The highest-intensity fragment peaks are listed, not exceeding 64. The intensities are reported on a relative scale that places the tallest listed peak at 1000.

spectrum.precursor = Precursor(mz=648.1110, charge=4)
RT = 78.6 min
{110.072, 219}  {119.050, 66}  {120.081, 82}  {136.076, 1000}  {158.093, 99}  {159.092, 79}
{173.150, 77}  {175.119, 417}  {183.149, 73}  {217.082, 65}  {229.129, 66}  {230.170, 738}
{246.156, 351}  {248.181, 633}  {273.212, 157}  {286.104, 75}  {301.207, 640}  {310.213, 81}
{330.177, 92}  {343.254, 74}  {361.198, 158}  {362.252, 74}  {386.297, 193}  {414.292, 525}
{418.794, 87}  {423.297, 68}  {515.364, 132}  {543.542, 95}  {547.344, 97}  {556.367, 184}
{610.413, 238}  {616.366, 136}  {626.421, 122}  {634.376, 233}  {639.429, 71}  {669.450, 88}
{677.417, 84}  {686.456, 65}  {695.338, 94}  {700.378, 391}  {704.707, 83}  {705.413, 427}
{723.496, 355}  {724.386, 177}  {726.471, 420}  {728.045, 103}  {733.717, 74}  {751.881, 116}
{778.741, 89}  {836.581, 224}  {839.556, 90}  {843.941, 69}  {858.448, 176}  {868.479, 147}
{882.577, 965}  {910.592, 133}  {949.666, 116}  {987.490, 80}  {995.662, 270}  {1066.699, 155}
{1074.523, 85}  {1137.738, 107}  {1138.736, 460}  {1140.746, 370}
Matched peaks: {"175.119": "y1 +R", "246.156": "y2 +A", "556.367": "b4", "669.450": "b5 +I", "726.471": "b6 +G", "839.556": "b7 +I", "910.592": "b8 +A", "158.093": "y1-NH3", "229.129": "y2-NH3", "230.170": "tag ion"}
Call: (+229.16)-VLGGIGIAIISTSQGIM(+15.99)TDRDAR
ID confidence: probable, 90%
Modified residues: a TMT 6/10/11-plex tag on the N-terminus and oxidation on M17
Calculated monoisotopic mass: 2588.4159 Da
Precursor error: -0.4 ppm
Share of listed intensity explained: 19%
Bonds covered: 7 of 22
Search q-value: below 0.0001
Probably mixed in: (+229.16)-LGFSAYSESAPLEWR (3+, m/z 648.00): y2 361.198, b3 547.344, b4 634.376, y5 700.378, b5 705.413, y7 858.448, b6 868.479, y8 987.490, y9 1074.523

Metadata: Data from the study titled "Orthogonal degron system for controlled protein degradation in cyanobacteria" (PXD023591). Sample: Synechococcus elongatus PCC 7942 = FACHB-805. Conditions of this sample: strain: PCC 7942; method: TMT labelling, nanoLC-MS/MS Q Exactive HF-X, HCD DDA; mixed conditions: uninduced, 2 h induced, 4 h induced degron system (3 replicates each). The peptides result from digestion with trypsin.